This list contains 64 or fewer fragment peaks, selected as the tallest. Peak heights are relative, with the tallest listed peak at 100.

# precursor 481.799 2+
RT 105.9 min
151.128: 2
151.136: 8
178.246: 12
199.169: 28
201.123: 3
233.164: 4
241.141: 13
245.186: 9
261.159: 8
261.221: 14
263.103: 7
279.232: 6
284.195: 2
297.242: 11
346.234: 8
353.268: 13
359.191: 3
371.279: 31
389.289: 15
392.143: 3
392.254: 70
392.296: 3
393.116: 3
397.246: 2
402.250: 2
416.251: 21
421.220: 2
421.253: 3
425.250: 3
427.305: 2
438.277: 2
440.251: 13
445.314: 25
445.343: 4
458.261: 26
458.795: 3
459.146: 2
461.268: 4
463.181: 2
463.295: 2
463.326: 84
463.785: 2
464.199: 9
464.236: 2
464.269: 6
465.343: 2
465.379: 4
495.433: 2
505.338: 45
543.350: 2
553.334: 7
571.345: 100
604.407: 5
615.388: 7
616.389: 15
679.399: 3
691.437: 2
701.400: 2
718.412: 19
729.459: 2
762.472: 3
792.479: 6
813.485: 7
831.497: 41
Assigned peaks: {"571.345": "b6", "392.254": "y3", "505.338": "y4", "831.497": "b8", "458.261": "b5", "718.412": "b7", "440.251": "b5-18", "245.186": "y2", "261.159": "int. IF", "553.334": "b6-18", "813.485": "b8-18", "604.407": "y5", "233.164": "int. IF-28", "762.472": "y7", "359.191": "b4", "201.123": "b2", "543.350": "a6", "691.437": "y6"}
Sequence: SLASVIFLL (0.99)
PTMs: none; Formula: C47H79N9O12; Calculated mass: 961.5848 Da; Matched intensity: 48%; Protein: 7-dehydrocholesterol reductase (DHCR7, Q9UBM7); Protein positions: 39-47; Organism: Homo sapiens

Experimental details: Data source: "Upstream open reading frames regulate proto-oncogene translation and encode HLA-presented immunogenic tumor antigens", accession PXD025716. This one is from Homo sapiens. Conditions of this sample: material: CD34-enriched hematopoietic progenitor cells from mobilized blood; clinical group: benign (no hematological malignancy); extract: HLA class I peptides (W6/32 immunoaffinity); method: nano-LC-MS/MS, Orbitrap Fusion Lumos, CID, positive. The spectra come from peptides that were not subjected to protease digestion. MS2 fragmentation method: CID.